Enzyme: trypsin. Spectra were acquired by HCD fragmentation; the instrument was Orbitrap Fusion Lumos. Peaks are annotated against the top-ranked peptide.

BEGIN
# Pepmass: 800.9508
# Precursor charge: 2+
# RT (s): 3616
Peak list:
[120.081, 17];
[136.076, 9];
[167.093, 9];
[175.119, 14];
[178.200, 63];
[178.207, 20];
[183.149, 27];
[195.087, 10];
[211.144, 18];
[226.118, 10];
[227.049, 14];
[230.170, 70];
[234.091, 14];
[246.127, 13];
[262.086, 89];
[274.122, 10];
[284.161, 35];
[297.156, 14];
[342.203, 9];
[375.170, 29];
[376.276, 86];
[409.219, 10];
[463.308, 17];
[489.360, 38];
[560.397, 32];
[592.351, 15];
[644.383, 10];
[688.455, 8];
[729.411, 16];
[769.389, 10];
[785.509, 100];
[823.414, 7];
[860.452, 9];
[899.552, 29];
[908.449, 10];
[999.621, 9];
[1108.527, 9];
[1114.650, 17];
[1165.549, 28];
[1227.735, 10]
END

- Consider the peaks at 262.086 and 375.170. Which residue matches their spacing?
  Measured gap 113.084 versus residue mass 113.084: a match to leucine or isoleucine (L/I).

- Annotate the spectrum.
  y1 +K[TMT6plex] 376.276; y2 +L 489.360; y3 +A 560.397; y4 +Q 688.455; y5 +P 785.509; y6 +N 899.552; b2 +TC[Carbamidomethyl] 262.086; b3 +I 375.170; a2 234.091; PQ internal 226.118; C[Carbamidomethyl]I-CO internal 246.127; C[Carbamidomethyl]I internal 274.122; PQA internal 297.156; ILD internal 342.203; intact tag 230.170

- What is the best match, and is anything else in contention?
  TC[Carbamidomethyl]ILDVNPQALK[TMT6plex] (prob. 99%)